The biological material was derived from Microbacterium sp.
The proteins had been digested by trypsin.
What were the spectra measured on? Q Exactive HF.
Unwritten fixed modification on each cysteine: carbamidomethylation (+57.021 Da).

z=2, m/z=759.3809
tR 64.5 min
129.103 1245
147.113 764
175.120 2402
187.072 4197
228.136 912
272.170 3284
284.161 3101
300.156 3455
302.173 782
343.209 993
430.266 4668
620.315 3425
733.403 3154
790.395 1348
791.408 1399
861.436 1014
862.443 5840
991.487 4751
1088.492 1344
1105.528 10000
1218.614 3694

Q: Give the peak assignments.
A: y1 (175.12), y2 (272.17), y3 (343.21), y5 (620.32), y6 (733.40), y7 (862.44), y8 (991.49), y9 (1105.53), y10 (1218.61), b2 (187.07), b3 (300.16), y9-NH3 (1088.49), LN internal (228.14)

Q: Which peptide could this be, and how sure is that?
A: EGILNEELYNAPR
How sure: 0.99
Probable co-eluting peptide: STLVAALAGSTDPSVK [z=2] - y1 (147.11), b3 (302.17), y4 (430.27), y8 (790.40), y9 (861.44)